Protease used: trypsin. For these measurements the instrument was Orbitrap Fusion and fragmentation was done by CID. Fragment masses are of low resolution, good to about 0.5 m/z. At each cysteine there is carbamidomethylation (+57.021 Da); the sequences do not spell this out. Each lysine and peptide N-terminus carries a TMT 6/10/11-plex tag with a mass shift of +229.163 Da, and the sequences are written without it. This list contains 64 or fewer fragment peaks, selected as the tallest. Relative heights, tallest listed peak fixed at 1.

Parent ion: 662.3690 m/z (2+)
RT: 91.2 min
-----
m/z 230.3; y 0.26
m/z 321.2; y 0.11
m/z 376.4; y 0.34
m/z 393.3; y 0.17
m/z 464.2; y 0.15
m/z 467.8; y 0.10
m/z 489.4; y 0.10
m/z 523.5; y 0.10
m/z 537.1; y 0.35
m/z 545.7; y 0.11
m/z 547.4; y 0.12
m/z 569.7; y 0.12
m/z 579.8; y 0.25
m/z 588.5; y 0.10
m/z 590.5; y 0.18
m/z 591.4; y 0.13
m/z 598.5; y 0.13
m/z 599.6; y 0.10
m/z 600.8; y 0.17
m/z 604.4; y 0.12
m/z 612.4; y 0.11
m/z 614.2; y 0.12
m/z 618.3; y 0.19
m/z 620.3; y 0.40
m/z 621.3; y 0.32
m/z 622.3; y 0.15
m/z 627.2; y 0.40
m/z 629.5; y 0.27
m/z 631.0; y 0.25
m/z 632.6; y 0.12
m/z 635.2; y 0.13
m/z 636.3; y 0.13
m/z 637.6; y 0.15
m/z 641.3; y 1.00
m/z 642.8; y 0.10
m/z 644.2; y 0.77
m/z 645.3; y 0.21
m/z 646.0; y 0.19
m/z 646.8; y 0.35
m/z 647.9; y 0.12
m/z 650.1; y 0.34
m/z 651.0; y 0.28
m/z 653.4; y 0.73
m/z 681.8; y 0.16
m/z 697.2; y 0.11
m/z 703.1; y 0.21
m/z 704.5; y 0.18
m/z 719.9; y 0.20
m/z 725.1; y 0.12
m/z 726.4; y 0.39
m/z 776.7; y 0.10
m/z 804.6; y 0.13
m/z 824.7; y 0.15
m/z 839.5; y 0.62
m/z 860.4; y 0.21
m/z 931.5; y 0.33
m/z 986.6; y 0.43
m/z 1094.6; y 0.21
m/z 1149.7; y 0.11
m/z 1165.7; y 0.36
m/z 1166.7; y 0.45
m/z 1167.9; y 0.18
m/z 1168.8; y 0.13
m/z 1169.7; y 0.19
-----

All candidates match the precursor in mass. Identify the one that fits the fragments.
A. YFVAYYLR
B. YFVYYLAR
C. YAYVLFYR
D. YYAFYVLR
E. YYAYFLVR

C - YAYVLFYR.

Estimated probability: 99%
Assignments: 321.2 y2-NH3, 393.3 b1, 464.2 b2, 598.5 y4, 627.2 b3, 653.4 parent-H2O²⁺, 726.4 b4, 839.5 b5, 860.4 y6, 931.5 y7, 986.6 b6, 1149.7 b7